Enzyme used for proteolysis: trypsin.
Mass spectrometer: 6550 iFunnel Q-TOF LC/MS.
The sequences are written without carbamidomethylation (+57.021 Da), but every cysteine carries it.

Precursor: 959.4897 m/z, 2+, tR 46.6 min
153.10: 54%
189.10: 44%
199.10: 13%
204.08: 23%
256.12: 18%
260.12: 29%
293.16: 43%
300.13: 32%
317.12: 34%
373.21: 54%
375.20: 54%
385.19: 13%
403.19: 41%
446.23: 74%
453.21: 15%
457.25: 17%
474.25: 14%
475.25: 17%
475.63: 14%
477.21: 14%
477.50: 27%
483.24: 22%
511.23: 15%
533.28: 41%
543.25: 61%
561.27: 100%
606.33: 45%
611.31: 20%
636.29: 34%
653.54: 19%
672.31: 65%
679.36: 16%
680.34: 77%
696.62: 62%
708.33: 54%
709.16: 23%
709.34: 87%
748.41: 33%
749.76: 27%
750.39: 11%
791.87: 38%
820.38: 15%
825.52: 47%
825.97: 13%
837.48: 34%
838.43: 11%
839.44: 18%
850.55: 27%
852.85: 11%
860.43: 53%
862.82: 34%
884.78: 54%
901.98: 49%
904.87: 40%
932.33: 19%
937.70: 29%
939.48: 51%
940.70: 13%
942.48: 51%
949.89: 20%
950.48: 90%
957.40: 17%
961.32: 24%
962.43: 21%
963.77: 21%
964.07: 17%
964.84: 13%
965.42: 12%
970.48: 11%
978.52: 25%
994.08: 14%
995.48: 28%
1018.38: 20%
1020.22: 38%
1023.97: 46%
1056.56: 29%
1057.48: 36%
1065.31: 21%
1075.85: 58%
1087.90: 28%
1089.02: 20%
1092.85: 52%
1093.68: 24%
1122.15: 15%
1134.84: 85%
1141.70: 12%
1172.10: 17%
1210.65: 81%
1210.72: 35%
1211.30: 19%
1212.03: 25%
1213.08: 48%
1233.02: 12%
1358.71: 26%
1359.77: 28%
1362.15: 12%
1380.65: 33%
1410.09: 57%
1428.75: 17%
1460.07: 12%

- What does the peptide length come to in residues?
  Its length is 17 residues.

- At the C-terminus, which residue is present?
  K (lysine).

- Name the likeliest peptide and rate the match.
  PTGFSAFPFELLHTPEK
Est. probability: 0.99

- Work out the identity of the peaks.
  b6+ = 561.27 | precursor-H2O++ = 950.48 | y10+ = 1210.65 | a7+ = 680.34 | b6-H2O+ = 543.25 | b7+ = 708.33 | y3+ = 373.21 | a4+ = 375.20 | y15++ = 860.43 | b4+ = 403.19 | y7+ = 837.48 | y5+ = 611.31 | b3+ = 256.12 | y8-NH3++ = 475.25 | y12+ = 1428.75 | y11++ = 679.36 | internal FSAF = 453.21 | y4+ = 474.25 | b2+ = 199.10 | b4-H2O+ = 385.19

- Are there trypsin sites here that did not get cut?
  There are none.

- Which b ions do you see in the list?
  b2, b3, b4, b6 and b7.